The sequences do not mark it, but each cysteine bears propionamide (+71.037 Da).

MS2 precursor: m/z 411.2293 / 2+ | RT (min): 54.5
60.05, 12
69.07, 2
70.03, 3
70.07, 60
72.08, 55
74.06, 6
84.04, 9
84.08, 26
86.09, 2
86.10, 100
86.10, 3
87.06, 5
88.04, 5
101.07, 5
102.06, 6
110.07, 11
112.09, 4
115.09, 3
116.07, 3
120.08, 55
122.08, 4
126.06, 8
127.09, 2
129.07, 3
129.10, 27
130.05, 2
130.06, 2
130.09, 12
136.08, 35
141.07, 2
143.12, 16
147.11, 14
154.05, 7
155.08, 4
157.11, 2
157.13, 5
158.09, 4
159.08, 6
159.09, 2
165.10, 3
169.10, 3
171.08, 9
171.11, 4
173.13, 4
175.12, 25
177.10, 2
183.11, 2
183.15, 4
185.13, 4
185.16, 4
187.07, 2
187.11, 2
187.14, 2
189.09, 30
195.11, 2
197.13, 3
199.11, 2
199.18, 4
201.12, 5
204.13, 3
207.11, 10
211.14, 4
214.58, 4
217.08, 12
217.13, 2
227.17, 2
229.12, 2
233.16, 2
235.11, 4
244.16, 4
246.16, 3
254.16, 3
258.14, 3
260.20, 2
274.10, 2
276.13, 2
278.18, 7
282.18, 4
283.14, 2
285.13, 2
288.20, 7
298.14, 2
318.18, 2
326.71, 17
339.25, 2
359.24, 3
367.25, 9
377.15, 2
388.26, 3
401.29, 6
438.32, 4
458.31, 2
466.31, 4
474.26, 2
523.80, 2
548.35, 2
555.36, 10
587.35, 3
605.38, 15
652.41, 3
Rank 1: SEGFLIR
Match probability: 95%
Calculated monoisotopic mass: 820.4443 Da; Precursor error: -0.3 ppm; Intensity explained: 36%; Backbone bonds with an ion: 5 of 6; Order taken from the database: S1-E2
What each peak is: {"60.05": "a(1)", "84.04": "E-18 immonium", "86.10": "L/I immonium", "102.06": "E immonium", "112.09": "R-17 immonium", "120.08": "F immonium", "157.11": "y(1)-18", "158.09": "y(1)-17", "175.12": "y(1)", "189.09": "a(2)", "217.08": "b(2)", "274.10": "b(3)", "288.20": "y(2)", "318.18": "internal GFL", "401.29": "y(3)", "548.35": "y(4)", "605.38": "y(5)"}

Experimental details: Experimental condition: method: Q Exactive HF. The peptides come from proteins digested with trypsin. Precursors were fragmented using HCD.